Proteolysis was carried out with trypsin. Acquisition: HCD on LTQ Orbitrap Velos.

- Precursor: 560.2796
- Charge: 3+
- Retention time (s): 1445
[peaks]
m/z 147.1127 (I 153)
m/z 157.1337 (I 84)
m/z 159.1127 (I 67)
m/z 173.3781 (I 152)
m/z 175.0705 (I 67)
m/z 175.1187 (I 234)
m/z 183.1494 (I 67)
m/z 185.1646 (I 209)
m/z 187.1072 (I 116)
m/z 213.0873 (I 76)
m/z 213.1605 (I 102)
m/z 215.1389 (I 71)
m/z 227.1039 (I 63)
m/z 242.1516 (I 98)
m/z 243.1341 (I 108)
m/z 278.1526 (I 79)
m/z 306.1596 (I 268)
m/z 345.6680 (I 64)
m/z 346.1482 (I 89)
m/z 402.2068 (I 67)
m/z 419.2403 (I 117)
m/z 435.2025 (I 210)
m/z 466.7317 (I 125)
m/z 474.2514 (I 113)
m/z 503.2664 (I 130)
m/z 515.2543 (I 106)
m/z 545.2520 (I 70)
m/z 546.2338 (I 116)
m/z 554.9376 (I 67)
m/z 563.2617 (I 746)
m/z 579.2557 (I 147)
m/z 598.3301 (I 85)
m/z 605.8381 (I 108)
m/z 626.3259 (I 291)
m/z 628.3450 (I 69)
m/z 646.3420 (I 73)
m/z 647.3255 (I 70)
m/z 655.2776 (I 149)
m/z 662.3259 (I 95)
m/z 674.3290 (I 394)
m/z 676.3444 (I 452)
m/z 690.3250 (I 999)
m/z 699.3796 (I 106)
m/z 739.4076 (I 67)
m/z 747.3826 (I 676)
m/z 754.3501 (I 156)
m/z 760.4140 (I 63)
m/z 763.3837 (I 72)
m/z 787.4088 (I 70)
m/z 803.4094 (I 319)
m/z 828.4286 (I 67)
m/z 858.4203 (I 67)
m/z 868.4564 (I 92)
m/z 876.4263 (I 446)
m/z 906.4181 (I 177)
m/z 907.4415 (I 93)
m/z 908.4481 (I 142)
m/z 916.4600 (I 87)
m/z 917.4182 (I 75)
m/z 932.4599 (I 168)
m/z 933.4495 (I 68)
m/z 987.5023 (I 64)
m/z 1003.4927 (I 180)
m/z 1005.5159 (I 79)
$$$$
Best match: RM(ox)GLSEIEAIQEMR
Est. probability: 99%
Formula: C68H119N21O24S2
Precursor error: -0.5 ppm
Bonds covered: 9 of 13
Residues whose order the peaks leave open: R1-L4, S5-E6
Peak annotations: 690.3250 (b6+); 563.2617 (y4+); 747.3826 (y6+); 676.3444 (y5+); 876.4263 (y7+); 803.4094 (b7+); 626.3259 (b6-CH4SO+); 306.1596 (y2+); 175.1187 (y1+); 435.2025 (y3+); 1003.4927 (b9+); 932.4599 (b8+); 466.7317 (b8++); 546.2338 (y4-NH3+); 474.2514 (b4+); 243.1341 (int. EI); 242.1516 (int. IQ); 662.3259 (a6+); 868.4564 (b8-CH4SO+); 215.1389 (int. EI-CO); 545.2520 (y4-H2O+); 858.4203 (y7-H2O+); 739.4076 (b7-CH4SO+); 402.2068 (b7++); 345.6680 (b6++)